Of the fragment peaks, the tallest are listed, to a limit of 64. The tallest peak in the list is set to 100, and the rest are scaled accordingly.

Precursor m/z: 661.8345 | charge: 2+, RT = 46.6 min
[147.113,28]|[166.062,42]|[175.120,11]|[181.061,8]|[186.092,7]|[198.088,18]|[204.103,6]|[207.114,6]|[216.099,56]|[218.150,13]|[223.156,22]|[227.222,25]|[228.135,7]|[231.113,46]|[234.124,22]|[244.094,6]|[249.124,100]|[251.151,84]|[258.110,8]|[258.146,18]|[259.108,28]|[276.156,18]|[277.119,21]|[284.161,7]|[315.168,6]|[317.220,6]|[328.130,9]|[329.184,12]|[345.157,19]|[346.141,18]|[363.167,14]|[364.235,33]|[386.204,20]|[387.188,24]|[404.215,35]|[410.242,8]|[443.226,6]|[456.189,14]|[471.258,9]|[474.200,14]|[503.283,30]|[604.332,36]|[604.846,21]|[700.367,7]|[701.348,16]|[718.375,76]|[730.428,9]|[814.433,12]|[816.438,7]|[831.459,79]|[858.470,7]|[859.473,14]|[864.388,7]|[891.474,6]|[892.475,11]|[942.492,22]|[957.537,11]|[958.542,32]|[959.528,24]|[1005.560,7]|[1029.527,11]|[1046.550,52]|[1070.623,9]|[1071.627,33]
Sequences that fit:
1) EFSQLNTVQEK (0.99)
PTMs: none; Elemental formula: C57H91N15O21; Theoretical neutral mass: 1321.6514 Da; Precursor mass error: +2.3 ppm; Taxon: Danio rerio; Measured neutral mass: 1321.654 Da
Annotated peaks:
[147.113,28] (y(1)+)|[166.062,42] (?)|[175.120,11] (?)|[181.061,8] (?)|[186.092,7] (?)|[198.088,18] (internal-SQ-H2O)|[204.103,6] (?)|[207.114,6] (?)|[216.099,56] (internal-SQ)|[218.150,13] (?)|[223.156,22] (?)|[227.222,25] (?)|[228.135,7] (internal-LN)|[231.113,46] (?)|[234.124,22] (?)|[244.094,6] (?)|[249.124,100] (a(2)+)|[251.151,84] (?)|[258.110,8] (internal-QE)|[258.146,18] (y(2)-H2O+)|[259.108,28] (b(2)-H2O+)|[276.156,18] (y(2)+)|[277.119,21] (b(2)+)|[284.161,7] (?)|[315.168,6] (internal-NTV)|[317.220,6] (?)|[328.130,9] (?)|[329.184,12] (internal-SQL)|[345.157,19] (internal-FSQ-H2O)|[346.141,18] (b(3)-H2O+)|[363.167,14] (internal-FSQ)|[364.235,33] (?)|[386.204,20] (y(3)-H2O+)|[387.188,24] (y(3)-NH3+)|[404.215,35] (y(3)+)|[410.242,8] (?)|[443.226,6] (internal-SQLN)|[456.189,14] (?)|[471.258,9] (y(8)-H2O++)|[474.200,14] (b(4)-H2O+)|[503.283,30] (y(4)+)|[604.332,36] (y(5)+)|[604.846,21] (?)|[700.367,7] (y(6)-H2O+)|[701.348,16] (y(6)-NH3+)|[718.375,76] (y(6)+)|[730.428,9] (?)|[814.433,12] (y(7)-NH3+)|[816.438,7] (?)|[831.459,79] (y(7)+)|[858.470,7] (?)|[859.473,14] (?)|[864.388,7] (?)|[891.474,6] (?)|[892.475,11] (?)|[942.492,22] (y(8)-NH3+)|[957.537,11] (?)|[958.542,32] (?)|[959.528,24] (?)|[1005.560,7] (?)|[1029.527,11] (y(9)-NH3+)|[1046.550,52] (y(9)+)|[1070.623,9] (?)|[1071.627,33] (?)

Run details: The sample comes from Danio rerio. Digested with trypsin. The fragmentation method was HCD.